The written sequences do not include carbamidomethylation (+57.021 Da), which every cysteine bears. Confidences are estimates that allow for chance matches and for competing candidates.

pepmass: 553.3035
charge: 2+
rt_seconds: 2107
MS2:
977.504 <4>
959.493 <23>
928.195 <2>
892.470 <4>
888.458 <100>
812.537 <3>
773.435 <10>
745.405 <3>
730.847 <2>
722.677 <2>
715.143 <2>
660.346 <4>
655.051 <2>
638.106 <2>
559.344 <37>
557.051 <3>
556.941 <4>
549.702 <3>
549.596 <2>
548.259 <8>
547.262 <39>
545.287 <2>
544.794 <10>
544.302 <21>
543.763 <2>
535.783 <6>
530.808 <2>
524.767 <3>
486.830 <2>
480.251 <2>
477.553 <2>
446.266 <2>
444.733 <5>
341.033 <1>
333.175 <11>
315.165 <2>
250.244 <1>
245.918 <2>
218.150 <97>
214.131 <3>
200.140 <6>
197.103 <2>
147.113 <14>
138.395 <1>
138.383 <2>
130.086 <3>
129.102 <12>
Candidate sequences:
* GRFADLLDAK (very strong)
Molecular formula: C49H80N14O15
Cleavages seen: 7 of 9
Residues the ladder does not order: G1-R2, A4-D5
Identified fragments: y1 (147.113) | y2 (218.150) | y3 (333.175) | y4 (446.266) | y5 (559.344) | y7 (745.405) | y8 (892.470) | b2 (214.131) | b5 (547.262) | b6 (660.346) | b7 (773.435) | b8 (888.458) | b8²⁺ (444.733) | b9 (959.493) | b9²⁺ (480.251) | y1-H2O (129.102) | y1-NH3 (130.086) | y2-H2O (200.140) | y3-H2O (315.165) | b2-NH3 (197.103) | precursor-H2O²⁺ (544.302) | precursor-NH3²⁺ (544.794)

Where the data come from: Recorded for this sample: run type: standard. The spectra were recorded with HCD fragmentation. Sample: chemically synthesised peptides.